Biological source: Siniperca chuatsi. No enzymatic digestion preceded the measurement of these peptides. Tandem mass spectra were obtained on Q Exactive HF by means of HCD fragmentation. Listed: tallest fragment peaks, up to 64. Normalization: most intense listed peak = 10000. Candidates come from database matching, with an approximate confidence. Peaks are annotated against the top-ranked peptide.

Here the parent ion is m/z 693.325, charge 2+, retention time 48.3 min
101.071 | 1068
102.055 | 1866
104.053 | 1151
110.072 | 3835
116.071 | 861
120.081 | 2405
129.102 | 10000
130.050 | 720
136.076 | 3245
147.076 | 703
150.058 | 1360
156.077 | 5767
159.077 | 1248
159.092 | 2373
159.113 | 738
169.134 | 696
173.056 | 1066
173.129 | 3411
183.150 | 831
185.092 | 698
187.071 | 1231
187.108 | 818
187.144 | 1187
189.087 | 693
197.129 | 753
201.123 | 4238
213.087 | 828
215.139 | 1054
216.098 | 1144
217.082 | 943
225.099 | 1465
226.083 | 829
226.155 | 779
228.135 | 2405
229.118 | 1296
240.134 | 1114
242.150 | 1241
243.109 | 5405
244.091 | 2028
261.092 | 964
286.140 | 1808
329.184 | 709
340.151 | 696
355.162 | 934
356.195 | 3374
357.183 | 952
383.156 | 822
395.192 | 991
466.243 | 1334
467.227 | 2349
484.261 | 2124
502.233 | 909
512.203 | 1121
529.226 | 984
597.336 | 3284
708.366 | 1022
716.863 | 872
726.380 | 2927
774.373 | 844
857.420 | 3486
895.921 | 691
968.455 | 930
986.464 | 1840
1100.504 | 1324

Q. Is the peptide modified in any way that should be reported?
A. None to report.

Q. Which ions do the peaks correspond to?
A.
y1: 156.077
y2: 243.109
int(LS): 201.123
imm. H: 110.072
y7: 857.420
int(LS-CO): 173.129
y3: 356.195
y5: 597.336
y6: 726.380
int(LN): 228.135
y4-NH3: 467.227
int(NE): 244.091
imm. E: 102.055
y8: 986.464
b3: 286.140
y2-H2O: 225.099
y4-H2O: 466.243
y9: 1100.504
int(DL): 229.118
int(IQ): 242.150
imm. M: 104.053
int(NE-CO): 216.098
b5-NH3: 512.203
imm. Q: 101.071
b2: 173.056
y6-H2O: 708.366
b5: 529.226
int(EM): 261.092
y8-H2O: 968.455
int(MEIQ): 502.233
int(NE-H2O): 226.083
b4-NH3: 383.156
int(QLS): 329.184

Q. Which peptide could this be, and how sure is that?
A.
#1 GDLNEMEIQLSH [99%]

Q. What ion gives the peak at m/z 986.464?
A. m/z 986.464: y8, the last 8 residues (EMEIQLSH), charge 1+.